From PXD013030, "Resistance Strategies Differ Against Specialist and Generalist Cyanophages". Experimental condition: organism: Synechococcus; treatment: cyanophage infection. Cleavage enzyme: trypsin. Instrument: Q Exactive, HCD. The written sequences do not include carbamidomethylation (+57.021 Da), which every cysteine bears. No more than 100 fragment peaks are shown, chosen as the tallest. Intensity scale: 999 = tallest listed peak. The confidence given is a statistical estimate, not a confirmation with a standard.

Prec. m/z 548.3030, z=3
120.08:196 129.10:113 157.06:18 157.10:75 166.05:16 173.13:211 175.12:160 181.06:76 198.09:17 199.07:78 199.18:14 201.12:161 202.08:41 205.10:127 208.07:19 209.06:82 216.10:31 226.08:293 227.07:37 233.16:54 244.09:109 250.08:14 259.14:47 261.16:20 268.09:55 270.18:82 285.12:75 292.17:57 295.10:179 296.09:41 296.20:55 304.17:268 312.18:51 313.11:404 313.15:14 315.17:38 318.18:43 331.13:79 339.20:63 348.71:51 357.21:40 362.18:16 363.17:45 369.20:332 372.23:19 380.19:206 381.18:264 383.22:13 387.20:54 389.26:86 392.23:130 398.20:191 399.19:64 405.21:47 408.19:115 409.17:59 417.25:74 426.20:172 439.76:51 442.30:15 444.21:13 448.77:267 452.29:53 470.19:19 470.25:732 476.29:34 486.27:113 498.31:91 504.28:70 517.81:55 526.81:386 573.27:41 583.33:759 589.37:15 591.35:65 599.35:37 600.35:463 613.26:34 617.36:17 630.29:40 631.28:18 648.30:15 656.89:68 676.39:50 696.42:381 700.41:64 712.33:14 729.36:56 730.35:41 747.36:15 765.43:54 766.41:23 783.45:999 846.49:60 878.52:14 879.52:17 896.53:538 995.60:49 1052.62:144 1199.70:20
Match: ENSLFGVLSLLTGHR
Probability correct: 0.99
Formula: C73H119N21O22
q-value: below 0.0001
Precursor neutral mass: 1641.887 Da
Residues the ladder does not order: E1-N2
Ions assigned:
imm F	120.08
internal GV-CO	129.10
internal GV	157.10
internal SL-CO	173.13
y1	175.12
internal SL	201.12
internal NS	202.08
internal FG	205.10
a2	216.10
b2-H2O	226.08
b2-NH3	227.07
internal LF-CO	233.16
b2	244.09
internal LF	261.16
internal GVL	270.18
y5++	292.17
internal FGV	304.17
y2	312.18
b3-H2O	313.11
internal NSL	315.17
internal LFG	318.18
b3	331.13
y6++	348.71
internal GVLS	357.21
y3	369.20
y7-H2O++	383.22
y7++	392.23
internal SLFG	405.21
internal LFGV	417.25
b4-H2O	426.20
y8-H2O++	439.76
b4	444.21
y8++	448.77
y4	470.25
y9++	498.31
y10-H2O++	517.81
y10++	526.81
b5-H2O	573.27
y5	583.33
y11-H2O++	591.35
y11++	600.35
b6-H2O	630.29
b6	648.30
y12++	656.89
y6	696.42
y13++	700.41
b7-H2O	729.36
b7-NH3	730.35
b7	747.36
y7-H2O	765.43
y7	783.45
y8-H2O	878.52
y8	896.53
y9	995.60
y10	1052.62
y11	1199.70